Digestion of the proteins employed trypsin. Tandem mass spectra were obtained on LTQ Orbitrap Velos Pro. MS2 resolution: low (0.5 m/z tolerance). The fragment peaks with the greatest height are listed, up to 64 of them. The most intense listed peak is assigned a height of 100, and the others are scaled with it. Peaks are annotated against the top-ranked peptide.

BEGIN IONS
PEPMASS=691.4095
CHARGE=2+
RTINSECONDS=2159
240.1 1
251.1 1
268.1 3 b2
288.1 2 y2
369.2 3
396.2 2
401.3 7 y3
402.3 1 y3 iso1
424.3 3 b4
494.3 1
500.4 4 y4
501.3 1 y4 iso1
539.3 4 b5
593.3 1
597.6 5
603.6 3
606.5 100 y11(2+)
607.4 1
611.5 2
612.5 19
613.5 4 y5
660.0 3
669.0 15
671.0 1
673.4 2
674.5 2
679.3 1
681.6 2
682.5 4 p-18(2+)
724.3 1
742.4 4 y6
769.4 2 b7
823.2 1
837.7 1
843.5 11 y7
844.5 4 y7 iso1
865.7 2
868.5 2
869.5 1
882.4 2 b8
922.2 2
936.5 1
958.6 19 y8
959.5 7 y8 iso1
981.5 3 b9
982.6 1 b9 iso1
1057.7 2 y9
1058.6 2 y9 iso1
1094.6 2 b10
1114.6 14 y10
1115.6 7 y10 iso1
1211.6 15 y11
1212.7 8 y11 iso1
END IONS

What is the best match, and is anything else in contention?
[Carbamidomethyl]-LPGVDTELVILR (confidence 0.85) or anything else (confidence 0.15)

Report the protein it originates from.
Carboxymuconolactone decarboxylase family protein (CAB90_00531, A0A2I7W3M6), residues 67 to 78 (not unique: other genes encoding it, 1).

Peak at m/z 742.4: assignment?
The ion y6 gives the peak at m/z 742.4; it corresponds to the last 6 residues (ELVILR), charge 1+.

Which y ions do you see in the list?
y2, y3, y4, y5, y6, y7, y8, y9, y10 and y11.

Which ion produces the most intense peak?
The peak at m/z 606.5 comes from y11(2+), that is, the last 11 residues (PGVDTELVILR), charge 2+.